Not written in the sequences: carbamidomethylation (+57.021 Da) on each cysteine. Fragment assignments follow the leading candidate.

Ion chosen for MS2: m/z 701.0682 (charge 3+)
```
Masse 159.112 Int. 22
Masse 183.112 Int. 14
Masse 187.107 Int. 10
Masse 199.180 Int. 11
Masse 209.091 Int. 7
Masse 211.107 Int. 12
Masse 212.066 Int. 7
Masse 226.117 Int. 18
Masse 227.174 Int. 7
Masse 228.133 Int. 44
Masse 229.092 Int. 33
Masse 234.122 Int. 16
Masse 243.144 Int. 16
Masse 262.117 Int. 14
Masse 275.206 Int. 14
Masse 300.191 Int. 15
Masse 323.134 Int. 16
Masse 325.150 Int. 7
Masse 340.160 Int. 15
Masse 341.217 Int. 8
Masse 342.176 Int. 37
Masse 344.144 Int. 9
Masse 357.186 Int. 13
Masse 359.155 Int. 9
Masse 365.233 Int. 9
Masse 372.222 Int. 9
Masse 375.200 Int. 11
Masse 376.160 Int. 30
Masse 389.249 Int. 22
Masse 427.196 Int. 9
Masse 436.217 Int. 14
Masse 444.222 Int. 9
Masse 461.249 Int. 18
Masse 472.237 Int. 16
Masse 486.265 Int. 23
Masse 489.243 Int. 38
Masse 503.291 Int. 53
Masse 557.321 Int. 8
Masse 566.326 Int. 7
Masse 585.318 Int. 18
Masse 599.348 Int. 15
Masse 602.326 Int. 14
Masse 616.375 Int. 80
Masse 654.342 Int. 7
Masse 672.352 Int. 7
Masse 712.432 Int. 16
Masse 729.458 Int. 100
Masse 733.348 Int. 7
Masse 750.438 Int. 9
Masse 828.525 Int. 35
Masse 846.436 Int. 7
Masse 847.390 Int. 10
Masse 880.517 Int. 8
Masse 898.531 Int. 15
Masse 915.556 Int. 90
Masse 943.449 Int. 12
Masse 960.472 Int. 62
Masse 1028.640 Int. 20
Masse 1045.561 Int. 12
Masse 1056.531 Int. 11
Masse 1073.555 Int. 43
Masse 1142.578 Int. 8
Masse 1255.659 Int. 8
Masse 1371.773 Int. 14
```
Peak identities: 275.206 -> y2, 389.249 -> y3, 503.291 -> y4, 616.375 -> y5, 729.458 -> y6, 365.233 -> y6++, 828.525 -> y7, 915.556 -> y8, 1028.640 -> y9, 1371.773 -> y12, 750.438 -> y13++, 880.517 -> y15++, 228.133 -> b2, 342.176 -> b3, 489.243 -> b4, 602.326 -> b5, 960.472 -> b8, 1073.555 -> b9, 372.222 -> y3-NH3, 486.265 -> y4-NH3, 599.348 -> y5-NH3, 712.432 -> y6-NH3, 898.531 -> y8-NH3, 211.107 -> b2-NH3, 325.150 -> b3-NH3, 943.449 -> b8-NH3, 1056.531 -> b9-NH3, 1255.659 -> b11-H2O, 461.249 -> a4, 1045.561 -> a9, 159.112 -> internal SV-CO, 187.107 -> internal SV, 199.180 -> internal LL-CO, 227.174 -> internal LL, 229.092 -> internal NN, 234.122 -> internal NF-CO, 243.144 -> internal NK, 262.117 -> internal NF, 300.191 -> internal LSV, 341.217 -> internal LLN, 344.144 -> internal DDL, 357.186 -> internal NNK, 359.155 -> internal KDD, 375.200 -> internal NFI, 376.160 -> internal NNF, 472.237 -> internal IKDD
Best candidate: INNFIKDDLLSVLLNNKK (prob. 0.99)
Modified residues: none
Error: -5.5 ppm
Matched intensity: 85%
Cleavages seen: 14 of 17
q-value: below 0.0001
Precursor neutral mass: 2100.183 Da
Order taken from the database: I1-N2

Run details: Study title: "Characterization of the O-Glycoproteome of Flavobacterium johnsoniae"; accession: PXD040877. Taxonomy: Flavobacterium johnsoniae UW101. Experimental condition: strain: UW101; material: soluble fraction; extract: SDS-PAGE gel bands, trypsin digest. The protease here was trypsin. Run on Orbitrap Fusion Lumos.